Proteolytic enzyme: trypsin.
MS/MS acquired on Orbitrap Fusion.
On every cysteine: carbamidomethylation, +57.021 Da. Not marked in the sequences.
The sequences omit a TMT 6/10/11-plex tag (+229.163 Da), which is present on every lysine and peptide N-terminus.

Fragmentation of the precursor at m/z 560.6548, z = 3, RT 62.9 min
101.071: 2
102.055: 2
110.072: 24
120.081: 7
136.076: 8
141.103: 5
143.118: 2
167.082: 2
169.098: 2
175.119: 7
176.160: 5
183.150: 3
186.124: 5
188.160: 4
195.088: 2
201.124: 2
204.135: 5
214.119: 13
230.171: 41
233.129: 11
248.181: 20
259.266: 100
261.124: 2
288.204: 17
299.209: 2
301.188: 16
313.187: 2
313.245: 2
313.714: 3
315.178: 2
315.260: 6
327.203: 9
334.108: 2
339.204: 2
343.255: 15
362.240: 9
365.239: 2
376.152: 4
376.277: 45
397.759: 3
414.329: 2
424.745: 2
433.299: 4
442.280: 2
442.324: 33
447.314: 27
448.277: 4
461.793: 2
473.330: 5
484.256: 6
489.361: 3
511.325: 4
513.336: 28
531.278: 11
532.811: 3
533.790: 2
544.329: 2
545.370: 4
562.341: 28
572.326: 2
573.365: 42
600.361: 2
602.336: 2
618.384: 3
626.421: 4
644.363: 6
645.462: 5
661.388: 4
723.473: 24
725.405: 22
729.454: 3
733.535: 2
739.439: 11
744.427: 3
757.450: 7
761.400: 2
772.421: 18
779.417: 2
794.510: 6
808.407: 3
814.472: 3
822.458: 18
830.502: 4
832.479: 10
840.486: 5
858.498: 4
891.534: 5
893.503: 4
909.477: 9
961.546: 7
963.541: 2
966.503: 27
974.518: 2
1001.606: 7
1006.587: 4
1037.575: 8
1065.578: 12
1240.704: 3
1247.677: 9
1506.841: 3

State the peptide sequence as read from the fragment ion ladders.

The precursor m/z of 560.6548 at charge 3+ translates to a neutral mass of 1678.943 Da.

y ions, from the C-terminus, starting at water plus a proton (19.018):
y1 376.277: +357.259 = K(+229.16)
y2 447.314: +71.037 = A
y3 562.341: +115.027 = D
y4 725.405: +163.064 = Y
y5 822.458: +97.053 = P
Gap between the last y ion and the whole peptide (MH+): 857.49 = an unread stretch

Take a proton (1.007) as the start and read the b series from the N-terminus:
b1 343.255: +342.248 = L/I with the terminal +229.16
b2 442.324: +99.069 = V
b3 573.365: +131.041 = M
b5 757.450: +184.085 = possibly P + S
b6 858.498: +101.048 = T

Sequence with mass gaps: LVM<gap 184.085>TPYDAK. Any L could be I.

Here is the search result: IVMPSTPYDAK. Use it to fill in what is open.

184.085 Da is PS, whose residues add up to 184.085.
Calculated mass 1678.937 Da; observed 1678.943 Da.

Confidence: 99%
Peak identities: immonium Y = 136.076 | tag ion = 230.171 | a1 = 315.260 | b1 = 343.255 | internal PYD = 376.152 | y1 = 376.277 | a2 = 414.329 | b2 = 442.324 | y2 = 447.314 | y3-H2O = 544.329 | a3 = 545.370 | y3 = 562.341 | b3 = 573.365 | y4 = 725.405 | a5 = 729.454 | b5-H2O = 739.439 | b5 = 757.450 | y5 = 822.458 | a6 = 830.502 | b6-H2O = 840.486 | b6 = 858.498